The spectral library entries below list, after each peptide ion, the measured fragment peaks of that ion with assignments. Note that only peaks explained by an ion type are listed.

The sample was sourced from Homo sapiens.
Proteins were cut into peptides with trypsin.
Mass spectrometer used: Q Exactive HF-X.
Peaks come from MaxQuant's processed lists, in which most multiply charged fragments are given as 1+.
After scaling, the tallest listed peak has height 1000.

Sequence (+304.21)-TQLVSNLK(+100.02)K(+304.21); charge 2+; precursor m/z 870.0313
305.214 = 486 "tag ion"; 406.262 = 530 "b_1"; 451.320 = 1000 "y_1"; 534.322 = 753 "b_2";
619.411 = 294 "a_3"; 647.406 = 978 "b_3"; 679.432 = 492 "y_2"; 746.474 = 852 "b_4";
792.517 = 257 "y_3"; 833.507 = 297 "b_5"; 906.561 = 224 "y_4"; 947.549 = 512 "b_6";
993.592 = 718 "y_5"; 1060.633 = 472 "b_7"; 1092.659 = 278 "y_6"; 1288.746 = 238 "b_8";
1739.059 = 964 "precursor"
Assignment confidence: 90%

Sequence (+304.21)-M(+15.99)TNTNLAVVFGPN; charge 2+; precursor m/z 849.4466
120.081 = 103 "immonium F"; 155.082 = 254 "int GP"; 213.087 = 127 "y_2-NH3"; 230.114 = 1000 "y_2";
270.109 = 52 "y_3-NH3"; 287.135 = 388 "y_3"; 305.214 = 83 "tag ion"; 434.204 = 95 "y_4";
452.250 = 64 "b_1"; 603.343 = 38 "b_3-CH4SO"; 667.342 = 69 "b_3"; 704.391 = 38 "b_4-CH4SO";
750.377 = 74 "b_4-H2O"; 768.390 = 59 "b_4"; 818.433 = 112 "b_5-CH4SO"; 865.404 = 48 "b_5-NH3";
882.432 = 359 "b_5"; 931.519 = 152 "b_6-CH4SO"; 978.490 = 41 "b_6-NH3"; 995.516 = 726 "b_6";
1002.556 = 254 "b_7-CH4SO"; 1049.527 = 76 "b_7-NH3"; 1066.553 = 294 "b_7"; 1101.624 = 144 "b_8-CH4SO";
1165.623 = 105 "b_8"; 1200.693 = 49 "b_9-CH4SO"; 1264.691 = 36 "b_9"
Assignment confidence: 99%

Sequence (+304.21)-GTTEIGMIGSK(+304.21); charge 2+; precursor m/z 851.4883
305.215 = 514 "tag ion"; 362.236 = 193 "b_1"; 451.321 = 804 "y_1"; 463.285 = 143 "b_2";
538.354 = 220 "y_2"; 564.332 = 127 "b_3"; 595.375 = 641 "y_3"; 665.381 = 134 "a_4";
693.376 = 688 "b_4"; 708.459 = 293 "y_4"; 806.460 = 391 "b_5"; 839.504 = 99 "y_5";
863.481 = 487 "b_6"; 896.521 = 460 "y_6"; 966.529 = 104 "a_7"; 994.521 = 511 "b_7";
1009.607 = 210 "y_7"; 1107.607 = 328 "b_8"; 1164.631 = 115 "b_9"; 1701.985 = 1000 "precursor"
Assignment confidence: 99%

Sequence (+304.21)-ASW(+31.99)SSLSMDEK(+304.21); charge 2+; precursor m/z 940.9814
305.214 = 587 "tag ion"; 348.256 = 339 "a_1"; 376.251 = 1000 "b_1"; 435.288 = 141 "a_2";
451.320 = 782 "y_1"; 463.284 = 707 "b_2"; 580.363 = 747 "y_2"; 681.353 = 317 "b_3";
695.389 = 351 "y_3"; 768.383 = 137 "b_4"; 855.416 = 176 "b_5"; 913.462 = 282 "y_5";
1113.575 = 126 "y_7"; 1200.609 = 262 "y_8"
Assignment confidence: 90%